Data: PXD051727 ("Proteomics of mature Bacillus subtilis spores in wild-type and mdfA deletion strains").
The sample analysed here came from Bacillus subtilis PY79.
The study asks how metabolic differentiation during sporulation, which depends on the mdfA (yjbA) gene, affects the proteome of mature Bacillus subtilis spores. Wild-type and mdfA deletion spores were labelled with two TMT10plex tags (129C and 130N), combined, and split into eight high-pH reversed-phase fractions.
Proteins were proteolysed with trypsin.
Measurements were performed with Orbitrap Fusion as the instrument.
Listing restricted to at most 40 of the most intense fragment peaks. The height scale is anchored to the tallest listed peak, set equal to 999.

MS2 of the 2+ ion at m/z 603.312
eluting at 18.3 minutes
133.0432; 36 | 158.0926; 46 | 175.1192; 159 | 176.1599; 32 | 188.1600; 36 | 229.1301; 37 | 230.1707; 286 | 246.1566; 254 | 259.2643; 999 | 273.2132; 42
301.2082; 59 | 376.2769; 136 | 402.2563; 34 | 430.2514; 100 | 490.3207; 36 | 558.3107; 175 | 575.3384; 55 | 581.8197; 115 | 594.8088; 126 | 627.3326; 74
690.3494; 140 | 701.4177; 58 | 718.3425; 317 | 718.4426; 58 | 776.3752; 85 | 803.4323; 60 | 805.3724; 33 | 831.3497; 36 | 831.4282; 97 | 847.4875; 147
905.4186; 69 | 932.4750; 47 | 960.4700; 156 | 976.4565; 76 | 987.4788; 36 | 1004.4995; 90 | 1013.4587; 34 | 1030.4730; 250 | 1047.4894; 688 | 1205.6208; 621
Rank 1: [TMT6plex]-AEQC[Carbamidomethyl]IEAR - 0.99
Monoisotopic mass: 1204.6073 Da; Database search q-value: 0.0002; From protein: Prephenate dehydrogenase (tyrA, P20692); Position in protein: 355-362; Species: Bacillus subtilis
Fragment matches: parent 1205.6208, b4 718.3425, whole tag 230.1707, y2 246.1566, b3 558.3107, y1 175.1192, b6 960.4700, a4 690.3494, b2 430.2514, b5 831.4282, y6 776.3752, y7 905.4186, a5 803.4323, b1 301.2082, a6 932.4750, y1-17 158.0926, a1 273.2132, y2-17 229.1301, immonium C(cam) 133.0432, a2 402.2563